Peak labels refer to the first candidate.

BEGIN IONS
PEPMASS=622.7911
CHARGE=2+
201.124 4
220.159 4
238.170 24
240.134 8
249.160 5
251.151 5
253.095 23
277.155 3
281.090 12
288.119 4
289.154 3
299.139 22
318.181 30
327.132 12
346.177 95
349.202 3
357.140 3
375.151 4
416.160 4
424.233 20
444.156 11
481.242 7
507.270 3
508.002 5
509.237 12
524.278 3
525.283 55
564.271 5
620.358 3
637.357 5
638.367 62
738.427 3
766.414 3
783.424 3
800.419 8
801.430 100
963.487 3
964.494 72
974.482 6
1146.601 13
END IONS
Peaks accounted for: y2 +SK[Label:2H(4)] = 238.17 | y4 +GE = 424.23 | y5 +T = 525.28 | y6 +I = 638.37 | y7 +Y = 801.43 | y8 +Y = 964.49 | b2 +S[Phospho]I = 281.09 | b3 +Y = 444.16 | y2-H2O = 220.16 | y3-H2O = 349.20 | y5-H2O = 507.27 | y6-H2O = 620.36 | y7-H2O = 783.42 | b3-H3PO4 = 346.18 | b4-H3PO4 = 509.24 | a2 = 253.10 | a3 = 416.16 | internal IY-CO = 249.16 | internal IY = 277.16 | internal TGE = 288.12 | internal YY-CO = 299.14 | internal YY = 327.13 | internal TGES = 375.15
First choice: S[Phospho]IYYITGESK[Label:2H(4)]
Assignment confidence: high
Theoretical neutral mass: 1243.5675 Da
Error: +0.1 ppm
Intensity explained: 83%
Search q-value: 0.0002
Stretches of unproven order: S1-I2, G7-E8, S9-K10

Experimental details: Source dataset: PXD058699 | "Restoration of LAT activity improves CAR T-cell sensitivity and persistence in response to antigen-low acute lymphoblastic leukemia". Derived from Homo sapiens. Digest: trypsin. MS instrument: Q Exactive HF-X. Note that fragments of known charge are reported as if singly charged.